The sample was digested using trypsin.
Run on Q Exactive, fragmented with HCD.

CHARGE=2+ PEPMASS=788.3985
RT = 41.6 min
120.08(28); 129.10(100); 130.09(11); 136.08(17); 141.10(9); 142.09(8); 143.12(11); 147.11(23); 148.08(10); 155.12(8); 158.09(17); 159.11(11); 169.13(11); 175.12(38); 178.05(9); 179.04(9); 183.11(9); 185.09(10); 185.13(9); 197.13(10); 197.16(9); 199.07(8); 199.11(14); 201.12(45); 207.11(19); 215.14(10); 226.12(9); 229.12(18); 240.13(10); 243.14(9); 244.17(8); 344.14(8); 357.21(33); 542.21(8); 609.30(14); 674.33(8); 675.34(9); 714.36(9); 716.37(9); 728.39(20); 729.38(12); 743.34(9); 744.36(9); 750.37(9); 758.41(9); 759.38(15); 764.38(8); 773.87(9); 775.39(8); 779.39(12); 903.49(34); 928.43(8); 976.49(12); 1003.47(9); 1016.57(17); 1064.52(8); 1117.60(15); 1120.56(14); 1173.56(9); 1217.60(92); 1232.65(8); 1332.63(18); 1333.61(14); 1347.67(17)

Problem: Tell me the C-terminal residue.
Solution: K, lysine.

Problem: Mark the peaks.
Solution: {"147.11": "y1 +K", "903.49": "y7", "1016.57": "y8 +I", "1117.60": "y9 +T", "1232.65": "y10 +D", "1347.67": "y11 +D", "674.33": "y11²⁺", "229.12": "b2 +N[+0.9840]L", "344.14": "b3 +D", "129.10": "y1-H2O", "130.09": "y1-NH3", "542.21": "b5-H2O", "201.12": "a2", "779.39": "prec-H2O²⁺"}

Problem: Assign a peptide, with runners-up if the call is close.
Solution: N[+0.9840]LDDTIDDEKLRK (0.95)